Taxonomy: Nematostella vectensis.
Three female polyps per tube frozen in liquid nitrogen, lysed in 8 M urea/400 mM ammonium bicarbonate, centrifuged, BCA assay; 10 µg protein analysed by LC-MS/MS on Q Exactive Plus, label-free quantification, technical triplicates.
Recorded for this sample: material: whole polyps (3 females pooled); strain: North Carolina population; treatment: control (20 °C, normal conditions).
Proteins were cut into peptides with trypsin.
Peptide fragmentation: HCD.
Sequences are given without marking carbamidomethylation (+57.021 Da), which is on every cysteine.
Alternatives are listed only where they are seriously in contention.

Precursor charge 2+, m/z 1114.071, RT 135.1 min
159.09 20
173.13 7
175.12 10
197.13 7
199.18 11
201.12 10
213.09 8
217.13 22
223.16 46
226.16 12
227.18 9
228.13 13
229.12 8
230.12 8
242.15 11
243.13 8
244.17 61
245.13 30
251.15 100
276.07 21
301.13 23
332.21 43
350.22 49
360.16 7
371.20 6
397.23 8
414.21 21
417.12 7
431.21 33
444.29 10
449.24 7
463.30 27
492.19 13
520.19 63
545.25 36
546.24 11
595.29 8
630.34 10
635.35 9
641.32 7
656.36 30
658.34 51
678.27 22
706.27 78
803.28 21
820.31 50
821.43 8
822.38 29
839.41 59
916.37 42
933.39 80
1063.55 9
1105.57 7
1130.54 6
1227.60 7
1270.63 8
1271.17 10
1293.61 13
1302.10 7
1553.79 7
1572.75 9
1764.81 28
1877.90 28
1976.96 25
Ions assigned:
- y2, 244.17
- y4, 444.29
- y6, 656.36
- y11, 1293.61
- y15, 1764.81
- y16, 1877.90
- y17, 1976.96
- b2, 251.15
- b3, 350.22
- b4, 463.30
- b6, 635.35
- b7, 821.43
- b9, 1063.55
- y2-H2O, 226.16
- b3-H2O, 332.21
- a2, 223.16
- W immonium, 159.09
Putative peptide: HLVIGDWIEMEFTPDSLPK [99%]
Mods: none
Theoretical neutral mass: 2226.1031 Da
Share of listed intensity explained: 36%
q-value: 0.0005
Taxon: Nematostella vectensis
Termini: one end was not made by the enzyme